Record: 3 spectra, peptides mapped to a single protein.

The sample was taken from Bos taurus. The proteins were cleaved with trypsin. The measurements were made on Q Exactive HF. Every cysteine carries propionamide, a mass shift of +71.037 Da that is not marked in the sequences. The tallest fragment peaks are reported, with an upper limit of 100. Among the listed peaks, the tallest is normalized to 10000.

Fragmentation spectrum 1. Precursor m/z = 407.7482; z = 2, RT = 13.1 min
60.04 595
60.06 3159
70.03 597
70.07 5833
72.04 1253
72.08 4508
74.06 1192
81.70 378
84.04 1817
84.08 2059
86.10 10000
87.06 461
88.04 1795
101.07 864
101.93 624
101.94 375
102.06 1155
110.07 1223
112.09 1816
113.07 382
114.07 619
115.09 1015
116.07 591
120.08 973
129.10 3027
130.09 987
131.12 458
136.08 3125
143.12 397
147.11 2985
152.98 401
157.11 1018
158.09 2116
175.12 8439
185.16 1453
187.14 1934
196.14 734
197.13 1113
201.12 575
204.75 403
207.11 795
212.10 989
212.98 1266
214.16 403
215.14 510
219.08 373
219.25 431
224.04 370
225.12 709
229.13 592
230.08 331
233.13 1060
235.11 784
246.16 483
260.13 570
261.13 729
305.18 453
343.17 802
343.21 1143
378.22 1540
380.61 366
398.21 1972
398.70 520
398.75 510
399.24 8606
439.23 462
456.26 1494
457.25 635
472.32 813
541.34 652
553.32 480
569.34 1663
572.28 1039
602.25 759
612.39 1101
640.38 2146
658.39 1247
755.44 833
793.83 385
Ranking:
  RGEILAR (strong)
Labelled peaks: 86.10 (imm(L/I)) | 399.24 (prec-NH3++) | 175.12 (y_1) | 640.38 (b_6) | 158.09 (y_1-NH3) | 84.04 (imm(E-H2O)) | 112.09 (imm(R-NH3)) | 569.34 (b_5) | 456.26 (b_4) | 658.39 (y_6) | 102.06 (imm(E)) | 612.39 (a_6) | 157.11 (y_1-H2O) | 472.32 (y_4) | 343.17 (b_3) | 541.34 (a_5) | 229.13 (y_2-NH3) | 246.16 (y_2) | 439.23 (b_4-NH3)

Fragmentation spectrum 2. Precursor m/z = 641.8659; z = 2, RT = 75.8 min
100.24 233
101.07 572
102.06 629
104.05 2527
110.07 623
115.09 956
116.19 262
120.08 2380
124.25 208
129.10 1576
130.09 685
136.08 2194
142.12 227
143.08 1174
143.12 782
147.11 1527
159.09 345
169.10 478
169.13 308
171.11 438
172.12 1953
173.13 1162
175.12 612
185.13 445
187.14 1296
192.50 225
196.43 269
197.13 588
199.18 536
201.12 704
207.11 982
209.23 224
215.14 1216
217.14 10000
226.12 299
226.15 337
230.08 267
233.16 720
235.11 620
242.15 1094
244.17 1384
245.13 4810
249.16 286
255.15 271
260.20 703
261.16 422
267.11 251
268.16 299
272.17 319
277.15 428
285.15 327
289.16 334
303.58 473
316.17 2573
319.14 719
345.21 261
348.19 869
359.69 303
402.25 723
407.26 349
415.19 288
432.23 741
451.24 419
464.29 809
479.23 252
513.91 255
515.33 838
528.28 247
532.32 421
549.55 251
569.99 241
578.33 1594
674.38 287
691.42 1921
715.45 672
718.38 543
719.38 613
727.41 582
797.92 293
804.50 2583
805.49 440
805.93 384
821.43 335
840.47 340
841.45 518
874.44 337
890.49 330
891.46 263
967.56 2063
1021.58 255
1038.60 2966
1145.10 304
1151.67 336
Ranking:
  MLAYLINGFIK (very strong)
Labelled peaks: 217.14 (a_2) | 245.13 (b_2) | 1038.60 (y_9) | 804.50 (y_7) | 316.17 (b_3) | 104.05 (imm(M)) | 120.08 (imm(F)) | 136.08 (imm(Y)) | 967.56 (y_8) | 691.42 (y_6) | 578.33 (y_5) | 129.10 (y_1-H2O) | 147.11 (y_1) | 207.11 (internal AY-CO) | 348.19 (internal LAY) | 464.29 (y_4) | 432.23 (internal INGF) | 233.16 (internal FI-CO) | 319.14 (internal NGF) | 260.20 (y_2) | 130.09 (y_1-NH3) | 235.11 (internal AY) | 185.13 (internal LA) | 277.15 (internal YL) | 261.16 (internal FI) | 451.24 (a_4) | 407.26 (y_3) | 1151.67 (y_10) | 285.15 (internal ING) | 674.38 (y_6-NH3) | 249.16 (internal YL-CO) | 1021.58 (y_9-NH3) | 479.23 (b_4)

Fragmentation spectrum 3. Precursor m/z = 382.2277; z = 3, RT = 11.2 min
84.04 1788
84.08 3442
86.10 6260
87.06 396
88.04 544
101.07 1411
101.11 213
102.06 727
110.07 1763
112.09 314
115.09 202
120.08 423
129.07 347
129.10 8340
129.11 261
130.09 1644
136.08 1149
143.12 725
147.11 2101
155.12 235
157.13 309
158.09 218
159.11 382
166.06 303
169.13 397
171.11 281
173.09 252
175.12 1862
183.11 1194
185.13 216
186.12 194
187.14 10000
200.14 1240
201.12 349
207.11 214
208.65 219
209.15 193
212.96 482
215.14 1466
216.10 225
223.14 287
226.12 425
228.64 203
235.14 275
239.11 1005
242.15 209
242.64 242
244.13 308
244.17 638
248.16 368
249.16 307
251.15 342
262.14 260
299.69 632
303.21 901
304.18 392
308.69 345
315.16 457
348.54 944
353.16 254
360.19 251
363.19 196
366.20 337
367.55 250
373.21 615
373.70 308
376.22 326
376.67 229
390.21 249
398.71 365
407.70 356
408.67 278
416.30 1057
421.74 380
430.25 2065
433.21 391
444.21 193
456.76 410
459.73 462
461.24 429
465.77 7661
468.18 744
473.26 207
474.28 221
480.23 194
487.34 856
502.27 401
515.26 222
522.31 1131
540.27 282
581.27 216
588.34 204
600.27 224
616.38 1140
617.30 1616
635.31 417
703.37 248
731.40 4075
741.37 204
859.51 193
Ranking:
  TLAKDEALKR (very strong)
Labelled peaks: 187.14 (a_2) | 465.77 (y_8++) | 86.10 (imm(L/I)) | 731.40 (y_6) | 84.08 (imm(K-NH3)) | 430.25 (y_7++) | 175.12 (y_1) | 84.04 (imm(E-H2O)) | 215.14 (b_2) | 200.14 (y_3-NH3++) | 616.38 (y_5) | 522.31 (y_9++) | 416.30 (y_3) | 348.54 (y_9+++) | 303.21 (y_2) | 487.34 (y_4) | 102.06 (imm(E)) | 244.17 (y_4++) | 299.69 (y_5-H2O++) | 88.04 (imm(D)) | 315.16 (internal AKD) | 456.76 (y_8-H2O++) | 421.74 (b_8++) | 308.69 (y_5++) | 366.20 (y_6++) | 376.22 (prec-H2O+++) | 112.09 (imm(R-NH3)) | 157.13 (internal LA-CO) | 244.13 (internal KD) | 129.11 (imm(R)) | 208.65 (y_3++) | 158.09 (y_1-NH3) | 185.13 (internal LA) | 101.11 (imm(K)) | 444.21 (internal AKDE) | 859.51 (y_7)

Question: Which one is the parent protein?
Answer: VPS35 endosomal protein-sorting factor-like (VPS35L, A0ABI0NJF3).

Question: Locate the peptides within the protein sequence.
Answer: RGEILAR (121-127), MLAYLINGFIK (632-642), TLAKDEALKR (877-886).

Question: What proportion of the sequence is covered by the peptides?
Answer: 28 of 963 residues, which is 3%.